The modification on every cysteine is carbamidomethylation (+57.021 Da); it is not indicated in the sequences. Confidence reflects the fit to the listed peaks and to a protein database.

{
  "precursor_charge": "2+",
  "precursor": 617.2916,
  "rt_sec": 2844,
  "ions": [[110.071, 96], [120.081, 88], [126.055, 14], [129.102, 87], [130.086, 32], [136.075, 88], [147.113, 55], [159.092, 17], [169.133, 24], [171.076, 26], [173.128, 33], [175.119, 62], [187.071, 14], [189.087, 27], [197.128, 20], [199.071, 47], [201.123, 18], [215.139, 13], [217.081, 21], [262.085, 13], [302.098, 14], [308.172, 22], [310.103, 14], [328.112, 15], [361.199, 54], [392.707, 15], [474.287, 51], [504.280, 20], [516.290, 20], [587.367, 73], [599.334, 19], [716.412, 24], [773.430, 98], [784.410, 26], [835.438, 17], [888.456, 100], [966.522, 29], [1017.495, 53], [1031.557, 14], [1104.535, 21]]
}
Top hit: ESEDGELLWR, probability 0.99
Modified residues: none | Explained intensity: 46% | Bond coverage: 9 of 9 | Protein: Regulator of microtubule dynamics protein 1 (Rmdn1, Q9DCV4) | Organism: Mus musculus | Order taken from the database: none
Peaks accounted for: 175.119 (y1+), 361.199 (y2+), 474.287 (y3+), 587.367 (y4+), 716.412 (y5+), 773.430 (y6+), 888.456 (y7+), 1017.495 (y8+), 1104.535 (y9+), 217.081 (b2+), 199.071 (b2-H2O+), 328.112 (b3-H2O+), 189.087 (a2+), 187.071 (int. GE), 302.098 (int. EDG), 159.092 (imm W)

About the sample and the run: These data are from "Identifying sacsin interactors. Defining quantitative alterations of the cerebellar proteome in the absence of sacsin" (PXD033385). The study covers Homo sapiens and Mus musculus. The proteins were cleaved with trypsin. Fragmentation was done with HCD.